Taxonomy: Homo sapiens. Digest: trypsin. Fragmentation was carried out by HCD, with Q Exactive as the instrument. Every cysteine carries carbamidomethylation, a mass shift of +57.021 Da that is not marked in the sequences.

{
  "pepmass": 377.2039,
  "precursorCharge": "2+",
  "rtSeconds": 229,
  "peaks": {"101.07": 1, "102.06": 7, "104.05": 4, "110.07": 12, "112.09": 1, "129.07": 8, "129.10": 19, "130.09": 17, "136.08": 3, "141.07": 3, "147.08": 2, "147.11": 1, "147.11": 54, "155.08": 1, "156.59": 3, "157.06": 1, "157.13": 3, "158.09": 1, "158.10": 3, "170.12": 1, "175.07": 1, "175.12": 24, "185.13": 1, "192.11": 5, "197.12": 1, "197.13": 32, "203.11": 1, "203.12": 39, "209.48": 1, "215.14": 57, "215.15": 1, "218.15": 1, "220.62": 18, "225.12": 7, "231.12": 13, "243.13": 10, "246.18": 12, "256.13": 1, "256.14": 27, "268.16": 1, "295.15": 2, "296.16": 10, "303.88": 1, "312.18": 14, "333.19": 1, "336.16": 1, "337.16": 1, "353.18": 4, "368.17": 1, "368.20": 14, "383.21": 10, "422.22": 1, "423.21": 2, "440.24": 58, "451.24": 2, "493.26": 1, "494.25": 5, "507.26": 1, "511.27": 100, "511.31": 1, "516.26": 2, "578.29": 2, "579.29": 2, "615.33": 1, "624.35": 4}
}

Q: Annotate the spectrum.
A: {"101.07": "internal AG-CO", "102.06": "a1", "110.07": "immonium H", "112.09": "immonium R-NH3", "129.07": "internal AG", "157.13": "internal LA-CO", "158.09": "y1-NH3", "175.12": "y1", "185.13": "internal LA", "215.14": "a2", "220.62": "y4^2+", "225.12": "b2-H2O", "243.13": "b2", "256.14": "y5^2+", "295.15": "y2-NH3", "296.16": "b3-H2O", "312.18": "y2", "337.16": "internal AGAH", "353.18": "b4-H2O", "368.20": "prec-H2O^2+", "383.21": "y3", "422.22": "y4-H2O", "423.21": "y4-NH3", "440.24": "y4", "494.25": "y5-NH3", "511.27": "y5", "579.29": "b6", "624.35": "y6"}

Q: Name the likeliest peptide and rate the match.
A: ELAGAHR
Probability: 0.99

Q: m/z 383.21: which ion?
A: The peak at m/z 383.21 comes from y3, that is, the last 3 residues (AHR), charge 1+.

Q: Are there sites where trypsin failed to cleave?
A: None.

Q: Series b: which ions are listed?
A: b2 and b6.